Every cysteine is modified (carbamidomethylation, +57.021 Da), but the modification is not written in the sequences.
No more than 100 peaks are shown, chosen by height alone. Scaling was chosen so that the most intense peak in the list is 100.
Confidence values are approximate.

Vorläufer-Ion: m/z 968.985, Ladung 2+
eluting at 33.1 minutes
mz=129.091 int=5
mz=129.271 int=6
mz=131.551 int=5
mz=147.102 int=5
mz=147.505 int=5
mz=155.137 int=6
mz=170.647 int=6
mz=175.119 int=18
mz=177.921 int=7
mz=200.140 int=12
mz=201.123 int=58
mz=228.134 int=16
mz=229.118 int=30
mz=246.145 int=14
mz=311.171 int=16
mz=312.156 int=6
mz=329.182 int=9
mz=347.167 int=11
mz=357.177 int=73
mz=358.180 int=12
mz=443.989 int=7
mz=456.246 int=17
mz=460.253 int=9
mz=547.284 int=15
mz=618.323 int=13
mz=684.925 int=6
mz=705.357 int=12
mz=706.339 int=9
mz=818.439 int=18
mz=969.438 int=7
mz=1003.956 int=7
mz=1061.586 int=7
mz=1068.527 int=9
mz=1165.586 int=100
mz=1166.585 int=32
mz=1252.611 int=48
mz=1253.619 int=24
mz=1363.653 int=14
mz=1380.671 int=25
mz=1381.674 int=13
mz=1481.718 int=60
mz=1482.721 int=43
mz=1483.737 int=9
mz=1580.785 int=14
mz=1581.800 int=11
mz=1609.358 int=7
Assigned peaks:
m/z 175.12: y1
m/z 347.17: y3
m/z 460.25: y4
m/z 547.28: y5
m/z 618.32: y6
m/z 705.36: y7
m/z 818.44: y8
m/z 1580.79: y15
m/z 229.12: b2
m/z 357.18: b3
m/z 201.12: a2
m/z 329.18: a3
m/z 358.18: b3 iso1
m/z 1581.80: y15 iso1
Top candidate: DLQM[Oxidation]IQSLSSLSASLGDR (confidence 99%)
Chemical formula: C79H137N23O31S
Explained intensity: 35%
Backbone bonds with an ion: 9 of 17
Precursor neutral mass: 1935.955 Da

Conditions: Protease used: trypsin. The spectra were recorded on Q Exactive.